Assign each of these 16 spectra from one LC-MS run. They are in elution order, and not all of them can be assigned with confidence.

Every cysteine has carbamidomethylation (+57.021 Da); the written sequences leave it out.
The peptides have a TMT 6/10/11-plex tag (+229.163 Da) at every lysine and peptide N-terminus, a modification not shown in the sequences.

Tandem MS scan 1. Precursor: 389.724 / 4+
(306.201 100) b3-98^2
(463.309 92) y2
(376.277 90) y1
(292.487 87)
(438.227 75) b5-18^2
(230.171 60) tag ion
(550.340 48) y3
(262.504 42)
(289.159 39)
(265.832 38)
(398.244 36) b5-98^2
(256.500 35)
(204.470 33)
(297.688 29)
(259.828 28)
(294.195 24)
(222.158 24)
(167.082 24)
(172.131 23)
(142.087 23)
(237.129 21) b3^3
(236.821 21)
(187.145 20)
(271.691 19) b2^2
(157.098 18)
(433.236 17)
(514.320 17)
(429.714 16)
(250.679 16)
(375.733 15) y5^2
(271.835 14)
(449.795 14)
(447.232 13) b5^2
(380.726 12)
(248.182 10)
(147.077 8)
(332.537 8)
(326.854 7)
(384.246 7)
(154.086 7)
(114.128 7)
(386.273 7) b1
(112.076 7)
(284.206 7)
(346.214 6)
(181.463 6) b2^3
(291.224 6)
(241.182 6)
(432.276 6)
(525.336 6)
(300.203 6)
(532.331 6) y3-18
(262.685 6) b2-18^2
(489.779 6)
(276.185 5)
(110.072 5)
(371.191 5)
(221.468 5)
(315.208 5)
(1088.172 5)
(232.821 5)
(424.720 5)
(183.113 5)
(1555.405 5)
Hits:
1. RRS(+79.97)PSLSSK 0.95
Elemental formula: C57[13C]8H117N18[15N]2O21P; From protein: Serine/arginine repetitive matrix protein 1 (Srrm1, Q52KI8); Protein positions: 670-678; Protein's organism: Mus musculus; Residues whose order the peaks leave open: none

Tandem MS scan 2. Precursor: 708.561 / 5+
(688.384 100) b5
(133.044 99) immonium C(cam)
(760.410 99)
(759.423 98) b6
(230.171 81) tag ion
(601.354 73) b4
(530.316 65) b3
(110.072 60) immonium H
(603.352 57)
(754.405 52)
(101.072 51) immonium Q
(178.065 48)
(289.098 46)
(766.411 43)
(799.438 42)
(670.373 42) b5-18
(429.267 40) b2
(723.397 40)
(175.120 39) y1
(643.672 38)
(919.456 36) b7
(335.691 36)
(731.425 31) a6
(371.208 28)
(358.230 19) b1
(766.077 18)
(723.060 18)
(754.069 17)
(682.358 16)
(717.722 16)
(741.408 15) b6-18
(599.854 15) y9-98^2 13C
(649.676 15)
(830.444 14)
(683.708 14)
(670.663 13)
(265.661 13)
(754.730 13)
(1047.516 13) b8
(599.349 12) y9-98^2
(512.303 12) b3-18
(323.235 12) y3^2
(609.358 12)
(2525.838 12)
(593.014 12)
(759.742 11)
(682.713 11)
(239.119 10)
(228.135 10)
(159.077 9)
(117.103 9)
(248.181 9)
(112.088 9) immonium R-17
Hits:
1. QATASACQVQTGSDHKDTASHSS(+79.97)LKR 0.45
2. QATASACQVQTGSDHKDTASHS(+79.97)SLKR 0.25
3. QATASACQVQTGSDHKDTAS(+79.97)HSSLKR 0.10
4. QATASACQVQTGSDHKDT(+79.97)ASHSSLKR 0.05
Too few site-determining ions to place the modification firmly.
From protein: ARF GTPase-activating protein GIT2 (Git2, Q9JLQ2); Protein positions: 427-452; Protein's organism: Mus musculus

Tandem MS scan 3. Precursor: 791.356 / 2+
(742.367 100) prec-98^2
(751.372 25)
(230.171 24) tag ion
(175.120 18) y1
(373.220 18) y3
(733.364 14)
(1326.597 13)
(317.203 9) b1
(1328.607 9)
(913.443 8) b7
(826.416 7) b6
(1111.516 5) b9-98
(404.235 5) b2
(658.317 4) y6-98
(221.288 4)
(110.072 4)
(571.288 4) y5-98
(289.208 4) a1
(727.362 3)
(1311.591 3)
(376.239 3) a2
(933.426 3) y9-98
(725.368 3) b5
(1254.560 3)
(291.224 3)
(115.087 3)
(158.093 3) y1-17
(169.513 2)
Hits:
1. SSFSSTSES(+79.97)PTR 0.98
Elemental formula: C59[13C]4H102N16[15N]O28P; From protein: SH3 and cysteine-rich domain-containing protein 2 (Stac2, Q8R1B0); Protein positions: 220-231; Protein's organism: Mus musculus; Residues whose order the peaks leave open: F3-S5, E8-S9, P10-T11

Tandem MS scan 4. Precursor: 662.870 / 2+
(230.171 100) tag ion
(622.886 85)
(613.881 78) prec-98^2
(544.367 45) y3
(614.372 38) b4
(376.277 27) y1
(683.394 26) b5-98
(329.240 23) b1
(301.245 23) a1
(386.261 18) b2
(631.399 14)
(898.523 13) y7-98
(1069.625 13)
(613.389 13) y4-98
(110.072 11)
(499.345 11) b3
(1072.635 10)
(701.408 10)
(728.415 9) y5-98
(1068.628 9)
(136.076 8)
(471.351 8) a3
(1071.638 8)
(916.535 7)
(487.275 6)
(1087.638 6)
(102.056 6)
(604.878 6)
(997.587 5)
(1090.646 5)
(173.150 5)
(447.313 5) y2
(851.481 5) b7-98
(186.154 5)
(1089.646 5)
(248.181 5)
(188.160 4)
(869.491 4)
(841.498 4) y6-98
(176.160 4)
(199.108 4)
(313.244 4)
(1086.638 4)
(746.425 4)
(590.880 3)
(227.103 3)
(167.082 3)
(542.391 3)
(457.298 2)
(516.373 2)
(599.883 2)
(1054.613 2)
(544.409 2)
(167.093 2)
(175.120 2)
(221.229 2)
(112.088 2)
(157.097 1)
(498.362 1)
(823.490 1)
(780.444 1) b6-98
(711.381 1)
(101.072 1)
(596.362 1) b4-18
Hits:
1. VGLDS(+79.97)PAK 0.99
Elemental formula: C50[13C]8H100N11[15N]2O19P; From protein: Palmitoyltransferase ZDHHC23 (Zdhhc23, Q5Y5T3); Protein positions: 238-245; Protein's organism: Mus musculus; Residues whose order the peaks leave open: none

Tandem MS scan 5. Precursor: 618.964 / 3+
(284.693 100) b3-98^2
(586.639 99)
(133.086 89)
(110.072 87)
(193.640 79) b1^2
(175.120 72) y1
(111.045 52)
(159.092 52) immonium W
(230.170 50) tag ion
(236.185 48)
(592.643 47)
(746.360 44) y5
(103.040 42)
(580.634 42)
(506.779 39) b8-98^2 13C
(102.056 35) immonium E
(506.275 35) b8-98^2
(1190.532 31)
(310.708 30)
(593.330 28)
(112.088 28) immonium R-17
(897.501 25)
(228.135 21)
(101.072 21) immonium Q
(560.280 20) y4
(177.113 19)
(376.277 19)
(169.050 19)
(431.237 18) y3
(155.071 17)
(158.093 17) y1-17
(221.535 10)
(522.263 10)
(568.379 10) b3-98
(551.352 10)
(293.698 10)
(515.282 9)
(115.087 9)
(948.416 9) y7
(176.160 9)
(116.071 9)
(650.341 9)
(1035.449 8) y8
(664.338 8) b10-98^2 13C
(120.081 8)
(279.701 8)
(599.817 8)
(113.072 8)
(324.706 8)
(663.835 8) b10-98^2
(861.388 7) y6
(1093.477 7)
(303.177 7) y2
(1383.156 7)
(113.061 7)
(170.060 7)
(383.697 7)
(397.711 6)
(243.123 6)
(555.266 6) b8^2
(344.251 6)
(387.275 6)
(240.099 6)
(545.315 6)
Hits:
1. RLS(+79.97)PGSSDWEQQR 0.98
Elemental formula: C72[13C]4H121N23[15N]O28P; From protein: Tubulin polyglutamylase TTLL7 (Ttll7, A4Q9F0); Protein positions: 408-420; Protein's organism: Mus musculus; Residues whose order the peaks leave open: L2-G5

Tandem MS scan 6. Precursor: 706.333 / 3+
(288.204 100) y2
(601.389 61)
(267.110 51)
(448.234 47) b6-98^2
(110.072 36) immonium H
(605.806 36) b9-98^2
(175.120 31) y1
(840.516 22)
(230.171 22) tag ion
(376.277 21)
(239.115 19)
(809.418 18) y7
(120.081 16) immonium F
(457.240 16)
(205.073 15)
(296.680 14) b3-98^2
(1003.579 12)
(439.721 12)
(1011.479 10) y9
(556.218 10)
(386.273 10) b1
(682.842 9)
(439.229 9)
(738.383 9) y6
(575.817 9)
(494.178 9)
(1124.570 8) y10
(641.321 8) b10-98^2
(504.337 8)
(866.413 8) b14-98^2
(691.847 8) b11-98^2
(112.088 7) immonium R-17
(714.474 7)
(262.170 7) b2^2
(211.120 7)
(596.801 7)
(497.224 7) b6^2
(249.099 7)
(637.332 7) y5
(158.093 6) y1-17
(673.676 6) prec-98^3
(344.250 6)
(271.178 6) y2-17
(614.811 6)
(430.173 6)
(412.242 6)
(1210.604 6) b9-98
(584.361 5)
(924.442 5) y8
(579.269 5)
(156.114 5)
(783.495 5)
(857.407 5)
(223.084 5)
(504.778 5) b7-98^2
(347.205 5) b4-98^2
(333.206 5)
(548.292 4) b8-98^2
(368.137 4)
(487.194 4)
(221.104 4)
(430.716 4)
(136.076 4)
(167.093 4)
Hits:
1. RHS(+79.97)TSDLSDATFSDIR 0.95
Elemental formula: C82[13C]4H139N25[15N]O34P; From protein: Rho GTPase-activating protein 23 (Arhgap23, Q69ZH9); Protein positions: 671-686; Protein's organism: Mus musculus; Residues whose order the peaks leave open: S3-D6, F12-D14

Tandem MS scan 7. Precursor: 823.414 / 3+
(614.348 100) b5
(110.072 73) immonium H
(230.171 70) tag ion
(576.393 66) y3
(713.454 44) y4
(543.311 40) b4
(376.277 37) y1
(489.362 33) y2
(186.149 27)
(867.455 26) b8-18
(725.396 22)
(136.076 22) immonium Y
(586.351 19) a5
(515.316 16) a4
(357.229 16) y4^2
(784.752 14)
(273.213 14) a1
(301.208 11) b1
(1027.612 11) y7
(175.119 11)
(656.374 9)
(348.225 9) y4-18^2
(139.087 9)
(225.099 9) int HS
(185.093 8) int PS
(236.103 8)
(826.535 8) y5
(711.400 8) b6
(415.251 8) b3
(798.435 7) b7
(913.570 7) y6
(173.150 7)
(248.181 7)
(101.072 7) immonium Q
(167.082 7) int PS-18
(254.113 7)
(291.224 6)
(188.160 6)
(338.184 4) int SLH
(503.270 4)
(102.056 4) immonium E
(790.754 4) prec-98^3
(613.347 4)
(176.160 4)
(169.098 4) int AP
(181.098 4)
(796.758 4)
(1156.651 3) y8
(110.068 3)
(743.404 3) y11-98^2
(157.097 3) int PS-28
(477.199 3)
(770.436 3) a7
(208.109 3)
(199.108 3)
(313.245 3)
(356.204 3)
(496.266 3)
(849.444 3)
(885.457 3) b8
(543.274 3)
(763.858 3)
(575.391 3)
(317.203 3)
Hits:
1. AGGQAPSSPS(+79.97)YENSLHSLK 0.80
2. AGGQAPSS(+79.97)PSYENSLHSLK 0.15
3. AGGQAPSSPSY(+79.97)ENSLHSLK 0.05
Too few site-determining ions to place the modification firmly.
From protein: Transcription factor 12 (Tcf12, Q61286); Protein positions: 379-397; Protein's organism: Mus musculus

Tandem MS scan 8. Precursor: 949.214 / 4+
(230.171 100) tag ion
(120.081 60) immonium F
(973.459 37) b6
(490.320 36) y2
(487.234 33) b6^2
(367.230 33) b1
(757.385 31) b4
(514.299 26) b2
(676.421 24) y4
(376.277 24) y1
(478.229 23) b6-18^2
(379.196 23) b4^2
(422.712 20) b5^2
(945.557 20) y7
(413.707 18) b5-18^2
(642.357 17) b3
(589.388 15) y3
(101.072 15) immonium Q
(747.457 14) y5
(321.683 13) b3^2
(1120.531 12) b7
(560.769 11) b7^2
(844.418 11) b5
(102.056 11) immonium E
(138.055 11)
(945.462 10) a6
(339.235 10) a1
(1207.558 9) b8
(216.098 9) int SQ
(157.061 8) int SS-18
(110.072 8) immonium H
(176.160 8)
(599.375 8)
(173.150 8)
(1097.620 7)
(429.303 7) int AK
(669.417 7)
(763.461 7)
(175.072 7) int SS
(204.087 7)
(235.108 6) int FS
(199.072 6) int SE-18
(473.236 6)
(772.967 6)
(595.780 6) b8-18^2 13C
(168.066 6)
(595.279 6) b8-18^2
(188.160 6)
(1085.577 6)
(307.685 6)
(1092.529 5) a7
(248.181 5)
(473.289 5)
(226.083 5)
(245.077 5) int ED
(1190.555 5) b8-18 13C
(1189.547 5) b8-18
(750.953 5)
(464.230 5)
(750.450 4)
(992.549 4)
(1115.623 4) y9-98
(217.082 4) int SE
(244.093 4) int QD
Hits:
1. HFQDSEFSSSQGEDENVAKTS(+79.97)PTASVNK 0.75
2. HFQDSEFSSSQGEDENVAKT(+79.97)SPTASVNK 0.10
3. HFQDSEFSSS(+79.97)QGEDENVAKTSPTASVNK 0.05
4. HFQDSEFSS(+79.97)SQGEDENVAKTSPTASVNK 0.05
Too few site-determining ions to place the modification firmly.
From protein: Soluble lamin-associated protein of 75 kDa (Fam169a, Q5XG69); Protein positions: 339-366; Protein's organism: Mus musculus

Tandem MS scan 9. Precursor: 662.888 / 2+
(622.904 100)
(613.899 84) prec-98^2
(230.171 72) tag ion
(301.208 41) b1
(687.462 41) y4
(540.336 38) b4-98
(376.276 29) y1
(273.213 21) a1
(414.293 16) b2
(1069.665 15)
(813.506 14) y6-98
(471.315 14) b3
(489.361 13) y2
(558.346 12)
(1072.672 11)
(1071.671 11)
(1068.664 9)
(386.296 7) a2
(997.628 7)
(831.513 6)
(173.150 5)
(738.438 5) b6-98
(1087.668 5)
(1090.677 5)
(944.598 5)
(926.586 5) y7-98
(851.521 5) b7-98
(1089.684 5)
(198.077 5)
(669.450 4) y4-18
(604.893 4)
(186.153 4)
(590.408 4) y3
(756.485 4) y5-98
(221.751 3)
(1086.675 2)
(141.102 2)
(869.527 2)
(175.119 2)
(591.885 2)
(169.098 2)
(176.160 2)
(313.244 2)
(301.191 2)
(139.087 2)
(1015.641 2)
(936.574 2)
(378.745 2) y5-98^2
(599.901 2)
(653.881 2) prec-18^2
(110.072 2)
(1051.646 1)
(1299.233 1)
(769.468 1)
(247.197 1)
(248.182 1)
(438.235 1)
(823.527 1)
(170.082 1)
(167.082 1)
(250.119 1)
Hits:
1. ALGS(+79.97)PTLK 0.99
Elemental formula: C51[13C]8H104N11[15N]2O18P; From protein: Protein FAM110B (Fam110b, Q8C739); Protein positions: 92-99; Protein's organism: Mus musculus; Residues whose order the peaks leave open: none

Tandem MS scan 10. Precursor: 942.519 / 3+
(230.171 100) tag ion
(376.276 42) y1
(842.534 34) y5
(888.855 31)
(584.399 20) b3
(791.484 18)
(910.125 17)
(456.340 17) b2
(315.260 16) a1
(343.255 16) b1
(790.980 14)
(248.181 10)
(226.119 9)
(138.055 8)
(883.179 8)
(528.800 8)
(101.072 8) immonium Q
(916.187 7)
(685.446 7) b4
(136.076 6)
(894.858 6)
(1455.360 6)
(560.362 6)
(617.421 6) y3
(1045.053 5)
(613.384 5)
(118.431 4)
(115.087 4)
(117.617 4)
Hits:
1. LLQTTNNS(+79.97)PM(+15.99)NSKPQQIK 0.55
2. LLQTT(+79.97)NNSPM(+15.99)NSKPQQIK 0.15
3. LLQTTNNSPM(+15.99)NS(+79.97)KPQQIK 0.15
Too few site-determining ions to place the modification firmly.
From protein: GTP-binding protein 1 (Gtpbp1, O08582); Protein positions: 573-590; Protein's organism: Mus musculus

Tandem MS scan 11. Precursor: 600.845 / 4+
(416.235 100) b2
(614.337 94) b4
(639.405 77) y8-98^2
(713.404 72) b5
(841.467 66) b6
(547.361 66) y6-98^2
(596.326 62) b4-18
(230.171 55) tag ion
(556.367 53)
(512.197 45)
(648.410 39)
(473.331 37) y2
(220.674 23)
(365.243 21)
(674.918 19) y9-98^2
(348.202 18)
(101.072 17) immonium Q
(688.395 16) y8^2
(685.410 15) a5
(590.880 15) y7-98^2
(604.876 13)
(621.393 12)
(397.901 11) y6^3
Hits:
1. ADPTVQLAPSPPKS(+79.97)PK 0.98
Elemental formula: C97[13C]12H182N22[15N]3O32P; From protein: Protein piccolo (Pclo, Q9QYX7); Protein positions: 3536-3551; Protein's organism: Mus musculus; Residues whose order the peaks leave open: A1-D2, P3-T4, L7-A8, P9-S10, P11-S14, P15-K16

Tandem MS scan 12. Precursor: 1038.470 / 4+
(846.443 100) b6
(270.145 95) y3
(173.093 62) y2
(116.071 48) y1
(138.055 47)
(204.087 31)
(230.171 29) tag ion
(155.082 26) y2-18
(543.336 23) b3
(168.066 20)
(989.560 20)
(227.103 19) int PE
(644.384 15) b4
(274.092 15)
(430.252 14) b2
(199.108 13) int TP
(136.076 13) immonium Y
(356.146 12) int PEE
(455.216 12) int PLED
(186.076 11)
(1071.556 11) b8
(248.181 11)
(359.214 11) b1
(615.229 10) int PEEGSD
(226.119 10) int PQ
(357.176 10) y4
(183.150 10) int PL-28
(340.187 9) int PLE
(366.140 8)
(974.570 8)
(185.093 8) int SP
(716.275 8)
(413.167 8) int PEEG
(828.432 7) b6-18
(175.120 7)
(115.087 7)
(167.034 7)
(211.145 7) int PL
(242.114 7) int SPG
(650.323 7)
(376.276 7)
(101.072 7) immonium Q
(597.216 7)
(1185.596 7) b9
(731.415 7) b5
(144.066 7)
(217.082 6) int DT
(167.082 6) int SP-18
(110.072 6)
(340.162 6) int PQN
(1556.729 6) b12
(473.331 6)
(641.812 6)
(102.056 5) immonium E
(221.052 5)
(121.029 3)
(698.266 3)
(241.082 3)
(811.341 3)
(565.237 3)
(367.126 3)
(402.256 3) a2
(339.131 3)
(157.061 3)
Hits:
1. EALTSDPQNNQEQGSYPEEGSDTPLEDSATDTASSPGP 0.90
Elemental formula: C167[13C]4H261N44[15N]O75; From protein: Rho guanine nucleotide exchange factor 11 (Arhgef11, Q68FM7); Protein positions: 1515-1552; Protein's organism: Mus musculus; Residues whose order the peaks leave open: P7-Q8, N10-E12, Q13-S34

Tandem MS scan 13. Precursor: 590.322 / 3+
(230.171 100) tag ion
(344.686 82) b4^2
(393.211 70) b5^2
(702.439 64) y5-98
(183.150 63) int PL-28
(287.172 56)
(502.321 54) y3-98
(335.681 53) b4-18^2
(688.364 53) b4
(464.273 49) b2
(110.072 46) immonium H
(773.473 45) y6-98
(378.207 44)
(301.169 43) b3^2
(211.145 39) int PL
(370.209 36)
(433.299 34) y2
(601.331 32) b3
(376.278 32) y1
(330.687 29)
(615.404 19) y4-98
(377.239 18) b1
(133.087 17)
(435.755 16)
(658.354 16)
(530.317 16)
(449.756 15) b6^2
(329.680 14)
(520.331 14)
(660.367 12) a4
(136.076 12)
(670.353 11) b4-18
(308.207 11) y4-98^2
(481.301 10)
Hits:
1. FSHSPLASLS(+79.97)GK 0.90
2. FSHSPLAS(+79.97)LSGK 0.05
Too few site-determining ions to place the modification firmly.
Elemental formula: C71[13C]8H128N17[15N]2O24P; From protein: Potassium voltage-gated channel subfamily B member 1 (Kcnb1, Q03717); Protein positions: 604-615; Protein's organism: Mus musculus; Residues whose order the peaks leave open: A7-S10

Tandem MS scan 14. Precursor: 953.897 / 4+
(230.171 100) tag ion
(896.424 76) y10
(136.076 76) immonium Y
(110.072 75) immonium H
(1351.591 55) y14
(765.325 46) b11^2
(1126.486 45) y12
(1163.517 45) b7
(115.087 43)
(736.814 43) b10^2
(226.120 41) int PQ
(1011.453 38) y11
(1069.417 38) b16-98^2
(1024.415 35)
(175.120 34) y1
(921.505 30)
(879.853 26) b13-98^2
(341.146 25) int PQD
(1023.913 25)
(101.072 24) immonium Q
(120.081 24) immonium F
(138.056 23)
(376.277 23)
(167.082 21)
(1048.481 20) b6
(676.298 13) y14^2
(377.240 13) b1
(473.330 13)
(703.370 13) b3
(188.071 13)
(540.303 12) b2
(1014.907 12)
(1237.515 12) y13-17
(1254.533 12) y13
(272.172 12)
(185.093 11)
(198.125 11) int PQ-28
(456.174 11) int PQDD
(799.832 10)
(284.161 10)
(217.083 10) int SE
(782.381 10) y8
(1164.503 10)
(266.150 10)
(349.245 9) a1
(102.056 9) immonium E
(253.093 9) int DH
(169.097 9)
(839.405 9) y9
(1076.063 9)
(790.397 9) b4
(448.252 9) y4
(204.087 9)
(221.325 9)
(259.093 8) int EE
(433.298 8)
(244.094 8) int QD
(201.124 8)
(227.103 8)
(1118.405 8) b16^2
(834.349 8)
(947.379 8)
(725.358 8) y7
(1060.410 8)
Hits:
1. FYYSEEDHGDGCS(+79.97)YTDLLPQDDGGGGGYSSVR 0.75
2. FYYSEEDHGDGCSY(+79.97)TDLLPQDDGGGGGYSSVR 0.15
3. FYYSEEDHGDGCSYT(+79.97)DLLPQDDGGGGGYSSVR 0.10
Too few site-determining ions to place the modification firmly.
From protein: Potassium voltage-gated channel subfamily A member 4 (Kcna4, Q61423); Protein positions: 140-171; Protein's organism: Mus musculus

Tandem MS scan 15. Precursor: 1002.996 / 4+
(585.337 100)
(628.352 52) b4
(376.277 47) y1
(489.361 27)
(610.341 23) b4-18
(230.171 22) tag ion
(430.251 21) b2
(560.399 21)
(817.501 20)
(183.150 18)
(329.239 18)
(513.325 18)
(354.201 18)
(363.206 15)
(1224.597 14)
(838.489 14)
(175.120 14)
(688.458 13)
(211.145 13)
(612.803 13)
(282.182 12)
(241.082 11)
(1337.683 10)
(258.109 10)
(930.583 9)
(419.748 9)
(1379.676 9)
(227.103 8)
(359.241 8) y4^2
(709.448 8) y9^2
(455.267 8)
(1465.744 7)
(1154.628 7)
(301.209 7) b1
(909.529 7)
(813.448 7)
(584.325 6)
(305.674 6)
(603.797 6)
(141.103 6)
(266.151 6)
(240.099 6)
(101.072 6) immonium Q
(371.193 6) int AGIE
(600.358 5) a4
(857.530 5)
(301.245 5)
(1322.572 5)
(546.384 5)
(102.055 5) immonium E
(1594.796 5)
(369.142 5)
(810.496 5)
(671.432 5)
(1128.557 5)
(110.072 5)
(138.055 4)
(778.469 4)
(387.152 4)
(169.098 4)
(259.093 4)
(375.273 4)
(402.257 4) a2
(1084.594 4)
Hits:
1. AEPTPS(+79.97)PQFPFADM(+15.99)PPPDTY(+79.97)KSQAGIEVK 0.50
2. AEPTPS(+79.97)PQFPFADM(+15.99)PPPDT(+79.97)YKSQAGIEVK 0.15
3. AEPT(+79.97)PS(+79.97)PQFPFADM(+15.99)PPPDTYKSQAGIEVK 0.15
Too few site-determining ions to place the modification firmly.

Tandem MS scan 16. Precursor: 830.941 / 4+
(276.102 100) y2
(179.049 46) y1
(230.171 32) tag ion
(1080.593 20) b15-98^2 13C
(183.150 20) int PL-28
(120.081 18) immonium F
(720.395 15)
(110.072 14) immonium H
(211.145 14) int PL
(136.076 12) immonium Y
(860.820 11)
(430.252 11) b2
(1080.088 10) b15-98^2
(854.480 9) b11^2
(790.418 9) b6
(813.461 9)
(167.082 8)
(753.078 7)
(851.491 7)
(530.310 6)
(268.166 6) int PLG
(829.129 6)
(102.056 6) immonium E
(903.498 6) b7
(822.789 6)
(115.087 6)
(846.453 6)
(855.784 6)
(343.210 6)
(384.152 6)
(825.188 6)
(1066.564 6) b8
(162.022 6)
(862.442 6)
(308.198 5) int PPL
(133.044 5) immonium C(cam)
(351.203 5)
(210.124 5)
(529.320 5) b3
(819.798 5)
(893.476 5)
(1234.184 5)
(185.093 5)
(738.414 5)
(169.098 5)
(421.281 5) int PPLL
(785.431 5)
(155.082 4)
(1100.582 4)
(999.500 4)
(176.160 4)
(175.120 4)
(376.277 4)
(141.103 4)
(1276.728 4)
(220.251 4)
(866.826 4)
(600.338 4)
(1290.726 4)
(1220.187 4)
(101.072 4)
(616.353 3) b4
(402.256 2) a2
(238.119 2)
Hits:
1. AEVSSSIYFHKPRES(+79.97)PPLLPLGTPC 0.85
2. AEVSSSIYFHKPRESPPLLPLGT(+79.97)PC 0.05
Too few site-determining ions to place the modification firmly.
Elemental formula: C142[13C]8H237N34[15N]2O44PS; From protein: G-protein coupled receptor 37-like 1 (Gpr37l1, Q99JG2); Protein positions: 457-481; Protein's organism: Mus musculus; Residues whose order the peaks leave open: A1-E2, F9-K11, P12-T23

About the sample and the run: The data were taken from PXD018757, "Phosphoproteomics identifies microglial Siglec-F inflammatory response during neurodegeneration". In terms of species, the sample is from Mus musculus. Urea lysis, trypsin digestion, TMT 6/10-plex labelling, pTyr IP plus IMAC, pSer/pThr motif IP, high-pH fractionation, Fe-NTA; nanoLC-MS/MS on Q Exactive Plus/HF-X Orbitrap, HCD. The sample: method: TMT labelled, phosphopeptide enrichment, LC-MS/MS. For digestion, trypsin was used. Fragmentation mode: HCD.